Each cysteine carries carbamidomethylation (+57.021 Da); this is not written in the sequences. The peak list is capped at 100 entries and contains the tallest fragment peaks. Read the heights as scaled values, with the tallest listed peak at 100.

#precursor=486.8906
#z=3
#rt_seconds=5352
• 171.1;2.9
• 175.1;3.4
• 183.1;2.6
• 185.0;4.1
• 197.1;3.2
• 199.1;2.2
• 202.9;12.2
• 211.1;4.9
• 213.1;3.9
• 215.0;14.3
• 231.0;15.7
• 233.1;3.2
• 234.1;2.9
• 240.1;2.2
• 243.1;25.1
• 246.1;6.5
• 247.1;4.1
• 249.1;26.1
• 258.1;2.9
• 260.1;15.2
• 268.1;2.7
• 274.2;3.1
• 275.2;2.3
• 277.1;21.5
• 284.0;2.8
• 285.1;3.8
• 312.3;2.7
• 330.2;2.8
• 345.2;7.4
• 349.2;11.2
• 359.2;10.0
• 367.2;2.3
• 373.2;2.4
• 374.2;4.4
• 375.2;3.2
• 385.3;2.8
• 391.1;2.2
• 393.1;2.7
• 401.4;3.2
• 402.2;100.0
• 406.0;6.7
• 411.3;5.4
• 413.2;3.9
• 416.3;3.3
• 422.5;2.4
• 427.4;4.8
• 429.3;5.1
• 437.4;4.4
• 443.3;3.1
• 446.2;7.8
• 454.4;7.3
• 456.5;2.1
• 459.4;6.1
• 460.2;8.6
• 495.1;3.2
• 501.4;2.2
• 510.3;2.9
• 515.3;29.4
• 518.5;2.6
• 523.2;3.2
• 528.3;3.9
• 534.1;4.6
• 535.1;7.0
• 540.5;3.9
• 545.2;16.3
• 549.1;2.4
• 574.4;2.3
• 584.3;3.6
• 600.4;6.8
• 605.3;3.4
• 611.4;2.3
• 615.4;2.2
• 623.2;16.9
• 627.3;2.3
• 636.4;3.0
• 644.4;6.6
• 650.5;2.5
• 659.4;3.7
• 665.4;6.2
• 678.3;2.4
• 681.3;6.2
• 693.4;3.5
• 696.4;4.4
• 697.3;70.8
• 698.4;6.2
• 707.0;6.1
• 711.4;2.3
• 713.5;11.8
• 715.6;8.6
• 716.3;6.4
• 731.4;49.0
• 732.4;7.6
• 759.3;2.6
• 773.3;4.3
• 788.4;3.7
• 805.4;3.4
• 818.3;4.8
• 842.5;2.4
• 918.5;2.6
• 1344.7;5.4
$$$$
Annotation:
175.1  y1 +R
359.2  y3 +PS
460.2  y4 +T
231.0  y4++
623.2  y5 +Y
312.3  y5++
454.4  y7++ +FH
584.3  y9++ +ME
Rank 1: QYMEFHYTPSR
P(correct): 0.90
Modifications: none | Elemental formula: C66H91N17O19S | Monoisotopic mass: 1457.6398 Da | Precursor mass error: +7.0 ppm | Bond coverage: 6 of 10 | Organism: Leishmania donovani | Order not shown by the fragments: Q1-Y2, M3-E4, F5-H6, P9-S10

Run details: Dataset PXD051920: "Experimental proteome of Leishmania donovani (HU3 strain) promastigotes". In terms of species, the sample is from Leishmania donovani. Proteolysis: trypsin. The peptides were measured on LTQ Orbitrap Velos. MS2 resolution: low (0.5 m/z tolerance).